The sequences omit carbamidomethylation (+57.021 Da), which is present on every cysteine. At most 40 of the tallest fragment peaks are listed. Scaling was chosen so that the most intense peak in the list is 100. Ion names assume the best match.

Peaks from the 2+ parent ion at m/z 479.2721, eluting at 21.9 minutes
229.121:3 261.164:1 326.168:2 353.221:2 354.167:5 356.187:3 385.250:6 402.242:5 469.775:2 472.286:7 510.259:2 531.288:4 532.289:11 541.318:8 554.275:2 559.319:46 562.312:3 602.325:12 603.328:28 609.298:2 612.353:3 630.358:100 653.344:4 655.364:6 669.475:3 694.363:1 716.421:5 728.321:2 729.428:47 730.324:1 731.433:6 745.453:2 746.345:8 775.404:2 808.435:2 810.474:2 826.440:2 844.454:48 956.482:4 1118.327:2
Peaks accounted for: y3 +LPR at 385.250, y4 +S at 472.286, y5 +S at 559.319, y6 +A at 630.358, y7 +V at 729.428, y8 +D at 844.454, b2 +LD at 229.121, y5-H2O at 541.318, y6-H2O at 612.353, y8-H2O at 826.440
Peptide candidates:
  LDVASSLPR (confident, 99%)
Modified residues: none | Mass error: +0.6 ppm | Matched intensity: 67% | Backbone bonds with an ion: 6 of 8 | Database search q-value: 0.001 | Order not shown by the fragments: L7-R9

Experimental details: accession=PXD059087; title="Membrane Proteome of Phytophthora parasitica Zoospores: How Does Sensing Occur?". Source species: Phytophthora nicotianae. Sample conditions: material: zoospore cell body membrane fraction; time: zoospore stage; medium: V8 liquid medium, then 2% water agar for 7 days, zoospores released in water; extract: membrane-enriched (Mem-PER), SDS-PAGE gel band in-gel tryptic digest. The proteins had been digested by trypsin. Mass spectrometer: timsTOF Pro.